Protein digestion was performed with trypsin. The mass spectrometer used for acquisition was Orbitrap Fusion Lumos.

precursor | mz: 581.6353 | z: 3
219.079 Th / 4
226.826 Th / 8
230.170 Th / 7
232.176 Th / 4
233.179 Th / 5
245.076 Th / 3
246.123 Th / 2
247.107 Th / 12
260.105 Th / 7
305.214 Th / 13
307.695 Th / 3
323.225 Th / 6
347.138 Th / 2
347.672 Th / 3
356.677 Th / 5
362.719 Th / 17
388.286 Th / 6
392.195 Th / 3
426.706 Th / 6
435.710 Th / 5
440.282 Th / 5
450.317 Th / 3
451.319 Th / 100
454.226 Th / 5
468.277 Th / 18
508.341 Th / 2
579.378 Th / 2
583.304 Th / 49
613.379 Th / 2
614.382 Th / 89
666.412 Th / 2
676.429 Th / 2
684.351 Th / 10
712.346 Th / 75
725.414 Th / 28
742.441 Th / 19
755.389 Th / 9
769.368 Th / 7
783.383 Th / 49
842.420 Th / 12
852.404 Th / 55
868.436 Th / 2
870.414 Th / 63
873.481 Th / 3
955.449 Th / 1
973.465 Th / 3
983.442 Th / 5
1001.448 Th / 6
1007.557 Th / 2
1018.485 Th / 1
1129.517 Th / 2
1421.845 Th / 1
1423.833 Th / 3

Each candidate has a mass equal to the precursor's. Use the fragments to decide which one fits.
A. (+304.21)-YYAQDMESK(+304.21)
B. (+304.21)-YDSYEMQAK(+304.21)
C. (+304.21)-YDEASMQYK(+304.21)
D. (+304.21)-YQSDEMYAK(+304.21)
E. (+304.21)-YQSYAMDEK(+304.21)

C; (+304.21)-YDEASMQYK(+304.21).

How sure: secure
Peak assignments:
451.319	y1+
614.382	y2+
712.346	b3+
870.414	b5+
852.404	b5-H2O+
783.383	b4+
583.304	b2+
725.414	y3-NH3+
742.441	y3+
468.277	b1+
305.214	whole tag
842.420	a5+
684.351	a3+
755.389	a4+
260.105	int MQ
1001.448	b6+
983.442	b6-H2O+
440.282	a1+
219.079	int SM
973.465	a6+
873.481	y4+
245.076	int DE
307.695	y2++
1129.517	b7+
347.138	int SMQ